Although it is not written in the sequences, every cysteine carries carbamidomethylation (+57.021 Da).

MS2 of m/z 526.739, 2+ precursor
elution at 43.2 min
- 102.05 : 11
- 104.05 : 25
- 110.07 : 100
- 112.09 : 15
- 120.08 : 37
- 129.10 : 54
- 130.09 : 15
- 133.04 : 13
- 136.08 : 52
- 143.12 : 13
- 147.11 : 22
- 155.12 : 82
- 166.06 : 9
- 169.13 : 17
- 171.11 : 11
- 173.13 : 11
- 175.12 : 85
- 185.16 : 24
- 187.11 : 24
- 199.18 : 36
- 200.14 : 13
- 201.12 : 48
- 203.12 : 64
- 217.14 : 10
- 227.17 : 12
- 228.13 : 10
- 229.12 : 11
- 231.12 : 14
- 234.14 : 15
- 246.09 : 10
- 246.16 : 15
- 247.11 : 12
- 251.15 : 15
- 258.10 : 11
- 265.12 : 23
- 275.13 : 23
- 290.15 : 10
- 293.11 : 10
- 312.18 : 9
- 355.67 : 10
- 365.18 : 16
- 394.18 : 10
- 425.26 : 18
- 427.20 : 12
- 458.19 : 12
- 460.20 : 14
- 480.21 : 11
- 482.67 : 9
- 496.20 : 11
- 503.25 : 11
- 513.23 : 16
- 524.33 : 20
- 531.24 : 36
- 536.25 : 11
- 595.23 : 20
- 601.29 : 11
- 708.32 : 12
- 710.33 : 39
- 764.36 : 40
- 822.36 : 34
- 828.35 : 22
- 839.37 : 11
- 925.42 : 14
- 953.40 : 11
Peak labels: 147.11 -> y1; 234.14 -> y2; 365.18 -> y3; 480.21 -> y4; 595.23 -> y5; 708.32 -> y6; 822.36 -> y7; 953.40 -> y8; 231.12 -> b2; 129.10 -> y1-H2O; 130.09 -> y1-NH3; 203.12 -> a2; 104.05 -> immonium M
Leading candidate: VMNIDDMSK
Estimated confidence: 0.99
Monoisotopic mass: 1051.4678 Da; Bond coverage: 8 of 8; Neutral mass: 1051.463 Da

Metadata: The digestion used trypsin. The spectra come from Q Exactive HF, and fragmentation was by HCD.